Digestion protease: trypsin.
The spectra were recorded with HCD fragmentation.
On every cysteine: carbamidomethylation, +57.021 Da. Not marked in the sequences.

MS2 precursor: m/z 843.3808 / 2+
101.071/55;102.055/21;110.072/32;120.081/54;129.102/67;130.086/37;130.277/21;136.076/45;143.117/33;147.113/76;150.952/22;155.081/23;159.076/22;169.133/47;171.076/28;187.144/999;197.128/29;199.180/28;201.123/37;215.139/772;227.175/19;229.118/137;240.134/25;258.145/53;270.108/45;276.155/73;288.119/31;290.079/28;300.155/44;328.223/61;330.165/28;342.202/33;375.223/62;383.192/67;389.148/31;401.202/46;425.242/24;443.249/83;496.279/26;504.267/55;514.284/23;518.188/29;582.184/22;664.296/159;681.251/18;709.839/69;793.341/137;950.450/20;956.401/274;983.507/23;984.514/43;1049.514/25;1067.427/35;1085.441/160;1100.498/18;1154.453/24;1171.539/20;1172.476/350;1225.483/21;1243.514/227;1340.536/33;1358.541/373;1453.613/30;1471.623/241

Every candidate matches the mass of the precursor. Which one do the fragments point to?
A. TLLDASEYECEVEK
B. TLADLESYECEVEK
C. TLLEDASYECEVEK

Candidate A, TLLDASEYECEVEK.

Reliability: firm, 99%
What each peak is: 147.113 [y1] | 276.155 [y2] | 375.223 [y3] | 504.267 [y4] | 664.296 [y5] | 793.341 [y6] | 956.401 [y7] | 1085.441 [y8] | 1172.476 [y9] | 1243.514 [y10] | 1358.541 [y11] | 1471.623 [y12] | 215.139 [b2] | 328.223 [b3] | 443.249 [b4] | 514.284 [b5] | 129.102 [y1-18] | 130.086 [y1-17] | 258.145 [y2-18] | 1067.427 [y8-18] | 1340.536 [y11-18] | 1453.613 [y12-18] | 197.128 [b2-18] | 425.242 [b4-18] | 496.279 [b5-18] | 187.144 [a2] | 159.076 [AS internal] | 199.180 [LL-28 internal] | 201.123 [LD-28 internal] | 227.175 [LL internal] | 229.118 [LD internal] | 270.108 [ASE-18 internal] | 288.119 [ASE internal] | 290.079 [EC internal] | 300.155 [LDA internal] | 342.202 [LLD internal] | 389.148 [CEV internal] | 518.188 [ECEV internal] | 582.184 [EYEC internal] | 102.055 [Imm-E] | 136.076 [Imm-Y]